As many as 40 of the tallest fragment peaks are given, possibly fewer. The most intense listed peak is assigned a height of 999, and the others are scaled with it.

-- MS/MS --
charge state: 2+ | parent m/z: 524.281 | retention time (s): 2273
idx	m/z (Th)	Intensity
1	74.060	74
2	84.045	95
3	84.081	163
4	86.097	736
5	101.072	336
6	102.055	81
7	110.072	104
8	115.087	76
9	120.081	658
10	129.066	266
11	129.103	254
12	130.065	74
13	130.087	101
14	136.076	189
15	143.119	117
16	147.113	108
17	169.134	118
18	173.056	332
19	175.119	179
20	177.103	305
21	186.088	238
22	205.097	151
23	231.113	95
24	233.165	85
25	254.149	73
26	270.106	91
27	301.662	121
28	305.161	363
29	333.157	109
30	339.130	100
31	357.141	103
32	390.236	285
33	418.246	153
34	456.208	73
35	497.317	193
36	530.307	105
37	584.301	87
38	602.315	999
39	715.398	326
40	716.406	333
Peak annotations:
  147.11 y1
  390.24 y4
  602.32 y6
  301.66 y6(2+)
  715.40 y7
  129.07 b2
  186.09 b3
  333.16 b4
  129.10 y1-18
  130.09 y1-17
  584.30 y6-18
  101.07 a2
  305.16 a4
  173.06 internal DG
  177.10 internal GF-28
  205.10 internal GF
  357.14 internal PDGS
  456.21 internal PDGSV
  84.08 K-17 immonium
  86.10 L/I immonium
  120.08 F immonium
ID: GAGFLPDGSVK
How sure: very strong
Mods: none
Elemental formula: C47H74N12O15
Theoretical neutral mass: 1046.5397 Da
Share of listed intensity explained: 72%
Backbone bonds with an ion: 6 of 10
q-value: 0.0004
Stretches of unproven order: G1-A2, P6-D7, G8-V10

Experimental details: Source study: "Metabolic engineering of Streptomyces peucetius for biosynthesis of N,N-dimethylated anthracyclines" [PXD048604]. This sample is of Streptomyces peucetius subsp. caesius origin. The proteins were cleaved with trypsin. Data were collected with HCD fragmentation on Q Exactive HF.